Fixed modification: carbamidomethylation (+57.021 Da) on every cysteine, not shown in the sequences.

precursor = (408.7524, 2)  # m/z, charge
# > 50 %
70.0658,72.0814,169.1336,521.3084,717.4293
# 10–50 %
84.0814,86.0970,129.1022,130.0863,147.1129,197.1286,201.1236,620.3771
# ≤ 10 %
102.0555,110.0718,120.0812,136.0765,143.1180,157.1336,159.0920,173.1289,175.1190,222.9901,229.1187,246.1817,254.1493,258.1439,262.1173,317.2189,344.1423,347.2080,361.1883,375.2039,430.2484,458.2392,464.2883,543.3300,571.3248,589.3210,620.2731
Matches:
1) VPVGFGIK - very high
Calculated monoisotopic mass: 815.4905 Da
Precursor error: -0.3 ppm
Matched intensity: 88%
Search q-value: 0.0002
Protein's organism: Verticillium dahliae
Termini: one end was not made by the enzyme
Residues whose order the peaks leave open: G6-I7
Peak identities: 70.0658 (imm. P), 72.0814 (imm. V), 84.0814 (imm. K-NH3), 86.0970 (imm. L/I), 120.0812 (imm. F), 129.1022 (y1-H2O+), 130.0863 (y1-NH3+), 147.1129 (y1+), 169.1336 (a2+), 197.1286 (b2+), 254.1493 (internal PVG), 262.1173 (internal GFG), 317.2189 (y3+), 361.1883 (internal VGFG), 375.2039 (internal GFGI), 458.2392 (internal PVGFG), 464.2883 (y4+), 521.3084 (y5+), 571.3248 (internal PVGFGI), 620.3771 (y6+), 717.4293 (y7+)

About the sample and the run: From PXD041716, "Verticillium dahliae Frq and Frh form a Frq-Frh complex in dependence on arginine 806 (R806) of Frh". Taxon: Verticillium dahliae JR2. Conditions of this sample: strain: JR2; material: mycelium; medium: simulated xylem medium; time: 2 days; extract: GFP pull-down eluate. The digest was prepared with trypsin. Measured on Q Exactive HF. Fragments with a clear isotope pattern were recalculated as singly charged ions.